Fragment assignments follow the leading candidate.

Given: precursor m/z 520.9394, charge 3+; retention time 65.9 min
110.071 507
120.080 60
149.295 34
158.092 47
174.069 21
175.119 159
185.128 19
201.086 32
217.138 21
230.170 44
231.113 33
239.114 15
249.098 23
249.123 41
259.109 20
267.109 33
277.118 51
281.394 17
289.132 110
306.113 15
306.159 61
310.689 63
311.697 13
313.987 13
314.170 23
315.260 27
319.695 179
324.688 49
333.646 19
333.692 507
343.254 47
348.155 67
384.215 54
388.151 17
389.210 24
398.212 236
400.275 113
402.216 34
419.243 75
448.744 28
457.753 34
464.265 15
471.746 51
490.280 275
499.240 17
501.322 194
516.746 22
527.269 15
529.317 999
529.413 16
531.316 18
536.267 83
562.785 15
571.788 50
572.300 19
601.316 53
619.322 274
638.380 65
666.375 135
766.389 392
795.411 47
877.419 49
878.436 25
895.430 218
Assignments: 110.071 = immonium H, 120.080 = immonium F, 158.092 = y1-NH3, 175.119 = y1, 185.128 = internal AL, 201.086 = internal EA, 230.170 = cleaved tag, 239.114 = internal EH-CO, 249.098 = internal EH-H2O, 249.123 = internal EF-CO, 259.109 = internal EF-H2O, 267.109 = internal EH, 277.118 = internal EF, 289.132 = y2-NH3, 306.159 = y2, 314.170 = internal EAL, 315.260 = a1, 324.688 = b4-H2O++, 333.692 = b4++, 343.254 = b1, 348.155 = internal FEA, 389.210 = b5-H2O++, 398.212 = b5++, 400.275 = b2, 402.216 = y3-NH3, 419.243 = y3, 471.746 = b6++, 490.280 = y4, 501.322 = a3, 516.746 = y8++, 529.317 = b3, 536.267 = b7++, 562.785 = b8-H2O++, 571.788 = b8++, 601.316 = y5-H2O, 619.322 = y5, 638.380 = a4, 666.375 = b4, 766.389 = y6, 795.411 = b5, 877.419 = y7-H2O, 895.430 = y7
First choice: [TMT6plex]-LGEHEFEALMR, probability 0.99
Mods: a TMT 6/10/11-plex tag on the N-terminus
Formula: C66[13C]4H110N17[15N]O20S
Monoisotopic mass: 1559.7969 Da
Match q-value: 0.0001
Measured neutral mass: 1559.796 Da
Order not fixed by the main ion series: none

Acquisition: Species in the dataset: Homo sapiens and Mus musculus. Conditions of this sample: method: TMT isobaric labelling, high pH reversed-phase fractionation, nanoLC-MS/MS DDA; fraction: fraction 11. The digestion used trypsin. Note that fragmentation was by HCD.